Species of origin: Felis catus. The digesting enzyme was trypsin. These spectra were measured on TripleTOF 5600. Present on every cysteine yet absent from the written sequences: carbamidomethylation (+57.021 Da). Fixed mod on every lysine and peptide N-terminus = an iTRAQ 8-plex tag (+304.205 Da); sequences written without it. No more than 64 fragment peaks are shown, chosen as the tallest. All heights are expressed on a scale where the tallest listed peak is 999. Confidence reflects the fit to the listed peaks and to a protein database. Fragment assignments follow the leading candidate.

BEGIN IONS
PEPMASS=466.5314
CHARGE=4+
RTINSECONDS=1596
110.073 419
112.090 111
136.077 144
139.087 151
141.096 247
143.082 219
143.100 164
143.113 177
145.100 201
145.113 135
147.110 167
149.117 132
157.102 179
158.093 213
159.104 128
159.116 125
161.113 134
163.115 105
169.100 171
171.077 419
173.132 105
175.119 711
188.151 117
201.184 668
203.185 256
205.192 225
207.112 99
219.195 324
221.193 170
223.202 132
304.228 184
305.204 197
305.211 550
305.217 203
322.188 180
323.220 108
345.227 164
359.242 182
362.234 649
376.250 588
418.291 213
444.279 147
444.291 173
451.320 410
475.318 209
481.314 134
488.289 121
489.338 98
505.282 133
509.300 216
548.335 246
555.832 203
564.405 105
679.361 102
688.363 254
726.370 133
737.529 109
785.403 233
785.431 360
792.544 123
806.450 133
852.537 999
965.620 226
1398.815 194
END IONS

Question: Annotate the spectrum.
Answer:
158.093	y1-17
175.119	y1
305.211	whole tag
359.242	y3
488.289	y4
688.363	y6
785.403	y7
852.537	b2
965.620	b3

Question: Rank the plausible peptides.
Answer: KDLIPAEEALR
Conf.: secure

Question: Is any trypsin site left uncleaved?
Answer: missed=1; after K1.